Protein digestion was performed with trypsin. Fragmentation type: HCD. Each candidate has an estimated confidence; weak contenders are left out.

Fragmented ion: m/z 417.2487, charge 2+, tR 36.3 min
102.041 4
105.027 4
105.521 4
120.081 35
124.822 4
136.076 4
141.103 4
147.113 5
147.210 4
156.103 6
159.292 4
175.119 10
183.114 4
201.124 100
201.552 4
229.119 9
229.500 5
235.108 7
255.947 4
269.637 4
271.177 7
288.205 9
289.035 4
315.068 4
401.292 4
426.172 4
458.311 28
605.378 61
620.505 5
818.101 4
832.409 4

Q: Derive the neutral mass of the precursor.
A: Neutral mass = 2 × (m/z − 1.00728) = 832.483 Da.

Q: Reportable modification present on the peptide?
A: No, none to report.

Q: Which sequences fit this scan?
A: DIFGIIR 99%

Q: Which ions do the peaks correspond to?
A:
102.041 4 none
105.027 4 none
105.521 4 none
120.081 35 imm(F)
124.822 4 none
136.076 4 none
141.103 4 none
147.113 5 none
147.210 4 none
156.103 6 none
159.292 4 none
175.119 10 y1
183.114 4 none
201.124 100 a2
201.552 4 none
229.119 9 b2
229.500 5 none
235.108 7 none
255.947 4 none
269.637 4 none
271.177 7 y2-NH3
288.205 9 y2
289.035 4 none
315.068 4 none
401.292 4 y3
426.172 4 none
458.311 28 y4
605.378 61 y5
620.505 5 none
818.101 4 none
832.409 4 none

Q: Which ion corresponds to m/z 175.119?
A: m/z: 175.119 | Ion: y1 | Description: the last residue (R), charge 1+

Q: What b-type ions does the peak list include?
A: b2.

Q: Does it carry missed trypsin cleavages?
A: Zero.